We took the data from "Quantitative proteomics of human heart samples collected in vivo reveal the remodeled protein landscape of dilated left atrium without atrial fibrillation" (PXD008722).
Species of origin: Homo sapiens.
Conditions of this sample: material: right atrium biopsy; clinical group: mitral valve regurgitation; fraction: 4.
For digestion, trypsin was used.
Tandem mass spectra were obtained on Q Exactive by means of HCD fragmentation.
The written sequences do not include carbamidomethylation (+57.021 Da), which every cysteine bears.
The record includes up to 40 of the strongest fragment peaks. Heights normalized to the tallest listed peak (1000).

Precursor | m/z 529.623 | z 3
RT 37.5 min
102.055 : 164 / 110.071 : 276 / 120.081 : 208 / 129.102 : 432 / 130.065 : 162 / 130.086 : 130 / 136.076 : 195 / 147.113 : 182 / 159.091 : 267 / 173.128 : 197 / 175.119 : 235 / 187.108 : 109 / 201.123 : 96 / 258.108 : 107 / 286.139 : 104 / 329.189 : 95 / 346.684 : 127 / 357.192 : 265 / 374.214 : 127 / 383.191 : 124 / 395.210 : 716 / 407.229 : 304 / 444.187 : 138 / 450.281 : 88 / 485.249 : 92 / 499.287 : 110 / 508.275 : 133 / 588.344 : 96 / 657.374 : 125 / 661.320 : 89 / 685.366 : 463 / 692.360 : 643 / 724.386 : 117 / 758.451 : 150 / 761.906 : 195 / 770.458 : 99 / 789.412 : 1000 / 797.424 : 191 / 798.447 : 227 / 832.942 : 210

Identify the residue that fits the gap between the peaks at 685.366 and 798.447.
Between the peaks lies a gap of 113.081, matching leucine or isoleucine (L/I), for which the residue mass is 113.084.

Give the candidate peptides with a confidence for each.
1) KIQEWIPPSTPYK (confidence 0.99)

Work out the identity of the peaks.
[(147.113, "y1"), (407.229, "y3"), (508.275, "y4"), (692.360, "y6"), (346.684, "y6++"), (789.412, "y7"), (395.210, "y7++"), (499.287, "b4"), (685.366, "b5"), (798.447, "b6"), (129.102, "y1-H2O"), (130.086, "y1-NH3"), (657.374, "a5"), (770.458, "a6"), (258.108, "int(QE)"), (286.139, "int(PST)"), (383.191, "int(PPST)"), (444.187, "int(QEW)"), (102.055, "imm. E"), (136.076, "imm. Y"), (159.091, "imm. W")]

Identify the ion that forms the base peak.
Ion y7 is the peak at m/z 789.412: the last 7 residues (PPSTPYK), charge 1+.

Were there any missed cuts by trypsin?
n = 1; after K1.

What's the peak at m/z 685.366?
Peak m/z 685.366 -> b5: the first 5 residues (KIQEW), charge 1+.